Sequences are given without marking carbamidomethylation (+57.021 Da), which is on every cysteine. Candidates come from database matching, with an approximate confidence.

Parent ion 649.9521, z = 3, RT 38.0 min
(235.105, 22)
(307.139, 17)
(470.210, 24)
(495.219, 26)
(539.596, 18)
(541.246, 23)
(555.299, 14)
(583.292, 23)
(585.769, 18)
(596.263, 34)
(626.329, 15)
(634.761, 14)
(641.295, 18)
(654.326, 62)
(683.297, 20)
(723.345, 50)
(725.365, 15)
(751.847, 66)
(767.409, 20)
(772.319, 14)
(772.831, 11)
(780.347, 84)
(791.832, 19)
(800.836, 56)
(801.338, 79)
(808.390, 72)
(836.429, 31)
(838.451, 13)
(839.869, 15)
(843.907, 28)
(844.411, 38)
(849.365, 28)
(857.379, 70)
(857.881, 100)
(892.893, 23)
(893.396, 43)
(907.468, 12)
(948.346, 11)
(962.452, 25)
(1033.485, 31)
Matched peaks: 307.139 y2+, 495.219 y4+, 596.263 y5+, 683.297 y6+, 780.347 y7+, 634.761 y11++, 772.319 y13++, 800.836 y14++, 857.379 y15++, 892.893 y16++, 235.105 b2+, 849.365 y8-H3PO4+, 962.452 y9-H3PO4+, 1033.485 y10-H3PO4+, 585.769 y11-H3PO4++, 723.345 y13-H3PO4++, 751.847 y14-H3PO4++, 791.832 y14-H2O++, 808.390 y15-H3PO4++, 843.907 y16-H3PO4++, 470.210 int(GFQH), 801.338 y14++ isotope, 844.411 y16-H3PO4++ isotope, 857.881 y15++ isotope, 893.396 y16++ isotope
Best candidate: YALGFQHALS[Phospho]PSTSTCK
Confidence: firm
Competing matches: none
Modifications: phosphorylation on S10
Monoisotopic mass: 1946.8598 Da
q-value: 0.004

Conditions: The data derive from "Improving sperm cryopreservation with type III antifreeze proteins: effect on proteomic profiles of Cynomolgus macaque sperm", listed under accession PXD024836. Sample details: organism: Macaca fascicularis; material: sperm. Enzyme used for proteolysis: trypsin. Mass spectrometer used: timsTOF Pro.